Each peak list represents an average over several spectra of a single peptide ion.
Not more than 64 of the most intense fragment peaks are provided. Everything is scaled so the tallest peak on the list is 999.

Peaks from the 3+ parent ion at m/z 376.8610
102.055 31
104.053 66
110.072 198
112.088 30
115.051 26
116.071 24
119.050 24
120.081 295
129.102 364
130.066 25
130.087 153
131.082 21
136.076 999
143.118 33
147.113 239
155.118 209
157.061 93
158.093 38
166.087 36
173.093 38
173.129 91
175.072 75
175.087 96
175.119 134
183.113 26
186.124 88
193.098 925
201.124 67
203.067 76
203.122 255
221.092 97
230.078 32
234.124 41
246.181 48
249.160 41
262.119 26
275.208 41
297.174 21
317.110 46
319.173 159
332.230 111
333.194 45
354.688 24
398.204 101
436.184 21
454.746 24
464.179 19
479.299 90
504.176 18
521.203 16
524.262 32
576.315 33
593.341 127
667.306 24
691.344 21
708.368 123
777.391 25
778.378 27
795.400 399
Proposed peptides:
1. GYISDNFGKK: very high, 99%
Elemental formula: C51H77N13O16; Calculated mass: 1127.5611 Da; Intensity explained: 74%; Cleavages seen: 8 of 9; Source protein: DNA topoisomerase 1 (topA, P06612); Residues: 337-346; Order not shown by the fragments: G1-Y2
Annotated peaks: 136.076 [Imm-Y]; 193.098 [a2]; 795.400 [y7]; 129.102 [y1-18]; 120.081 [Imm-F]; 147.113 [y1]; 130.087 [y1-17]; 593.341 [y5]; 708.368 [y6]; 332.230 [y3]; 398.204 [y7^2+]; 221.092 [b2]; 173.129 [IS-28 internal]; 479.299 [y4]; 186.124 [GK internal]; 203.067 [SD internal]; 175.072 [SD-28 internal]; 201.124 [IS internal]; 317.110 [SDN internal]; 333.194 [FGK internal]; 234.124 [NF-28 internal]; 275.208 [y2]; 576.315 [y5-17]; 230.078 [DN internal]; 778.378 [y7-17]; 183.113 [IS-18 internal]; 262.119 [NF internal]; 777.391 [y7-18]; 354.688 [y6^2+]; 454.746 [y8^2+]; 691.344 [y6-17]; 297.174 [y5^2+]; 464.179 [SDNF internal]

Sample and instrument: The material is from Escherichia coli. Fragmentation | HCD.